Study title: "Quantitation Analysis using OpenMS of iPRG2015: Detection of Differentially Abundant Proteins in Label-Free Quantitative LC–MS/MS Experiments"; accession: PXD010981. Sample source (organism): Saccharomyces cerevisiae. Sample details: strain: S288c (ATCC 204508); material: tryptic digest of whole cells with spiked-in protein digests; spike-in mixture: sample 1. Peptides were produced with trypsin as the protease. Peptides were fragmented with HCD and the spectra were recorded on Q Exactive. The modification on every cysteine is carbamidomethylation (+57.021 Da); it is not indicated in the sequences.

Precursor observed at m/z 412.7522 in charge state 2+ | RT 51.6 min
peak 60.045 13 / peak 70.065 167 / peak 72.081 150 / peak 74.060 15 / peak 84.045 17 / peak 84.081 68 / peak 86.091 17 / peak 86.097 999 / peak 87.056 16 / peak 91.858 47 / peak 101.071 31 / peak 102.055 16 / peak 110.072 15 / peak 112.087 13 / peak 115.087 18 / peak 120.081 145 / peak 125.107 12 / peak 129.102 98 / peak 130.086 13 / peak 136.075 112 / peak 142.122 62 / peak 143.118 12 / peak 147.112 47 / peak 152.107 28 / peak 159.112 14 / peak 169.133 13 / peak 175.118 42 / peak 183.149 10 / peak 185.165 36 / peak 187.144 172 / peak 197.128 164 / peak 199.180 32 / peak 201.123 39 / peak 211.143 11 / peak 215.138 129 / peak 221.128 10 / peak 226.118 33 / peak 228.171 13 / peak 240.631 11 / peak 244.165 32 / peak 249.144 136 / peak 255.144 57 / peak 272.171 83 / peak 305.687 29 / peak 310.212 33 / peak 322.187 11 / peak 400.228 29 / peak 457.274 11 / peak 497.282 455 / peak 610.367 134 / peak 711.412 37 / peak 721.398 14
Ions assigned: 175.118 -> y1 +R; 272.171 -> y2 +P; 400.228 -> y3 +Q; 497.282 -> y4 +P; 249.144 -> y4^2; 610.367 -> y5 +L; 305.687 -> y5^2; 711.412 -> y6 +T; 215.138 -> b2 +LT; 255.144 -> y2-17; 240.631 -> y4-17^2; 197.128 -> b2-18; 310.212 -> b3-18; 187.144 -> a2; 183.149 -> int LP-28; 211.143 -> int LP; 226.118 -> int PQ; 70.065 -> immonium P; 74.060 -> immonium T; 84.045 -> immonium Q-17; 86.097 -> immonium L/I; 101.071 -> immonium Q; 112.087 -> immonium R-17
Best hit: LTLPQPR
Probability: 0.99
Other candidates: none close
Calculated monoisotopic mass: 823.4916 Da
Matched intensity: 72%
Bonds covered: 6 of 6
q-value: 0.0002
Protein match: Small nuclear ribonucleoprotein Sm D1 (SMD1, Q02260)
Precursor neutral mass: 823.490 Da